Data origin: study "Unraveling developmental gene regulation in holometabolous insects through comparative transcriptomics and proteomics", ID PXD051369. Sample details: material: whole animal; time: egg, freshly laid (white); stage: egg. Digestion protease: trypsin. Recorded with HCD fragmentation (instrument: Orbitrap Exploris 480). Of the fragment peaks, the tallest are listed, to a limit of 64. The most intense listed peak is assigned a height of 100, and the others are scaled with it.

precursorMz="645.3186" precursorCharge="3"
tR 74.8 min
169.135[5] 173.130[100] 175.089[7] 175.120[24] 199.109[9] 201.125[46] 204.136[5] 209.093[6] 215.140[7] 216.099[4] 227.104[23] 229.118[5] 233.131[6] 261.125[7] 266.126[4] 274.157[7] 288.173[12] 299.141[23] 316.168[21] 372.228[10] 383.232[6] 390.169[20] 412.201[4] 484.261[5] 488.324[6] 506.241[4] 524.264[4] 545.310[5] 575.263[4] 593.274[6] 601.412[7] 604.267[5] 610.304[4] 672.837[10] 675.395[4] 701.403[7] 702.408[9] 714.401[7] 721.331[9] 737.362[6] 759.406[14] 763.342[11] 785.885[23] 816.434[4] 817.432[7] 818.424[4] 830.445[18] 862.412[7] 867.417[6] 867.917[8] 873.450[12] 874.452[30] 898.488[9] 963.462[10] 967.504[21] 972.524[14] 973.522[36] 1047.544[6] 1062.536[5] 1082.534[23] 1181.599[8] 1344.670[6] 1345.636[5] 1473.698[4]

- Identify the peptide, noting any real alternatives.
  TVYPEYVDHADVQLER
Assignment confidence: almost certain, 99%

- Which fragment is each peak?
  y1: 175.120
y4: 545.310
y6: 759.406
y7: 830.445
y8: 967.504
y8(2+): 484.261
y9: 1082.534
y10: 1181.599
y11: 1344.670
y11(2+): 672.837
y12: 1473.698
y12(2+): 737.362
y13(2+): 785.885
y14(2+): 867.417
b2: 201.125
a2: 173.130
internal-PE-CO: 199.109
internal-PE-H2O: 209.093
internal-PE: 227.104
internal-YP-CO: 233.131
internal-YP: 261.125
internal-YPE: 390.169
internal-PEYVD: 604.267
y14(2+) iso1: 867.917

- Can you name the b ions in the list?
  b2.

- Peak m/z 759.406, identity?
  The annotation at m/z 759.406 is y6, which stands for the last 6 residues (DVQLER), charge 1+.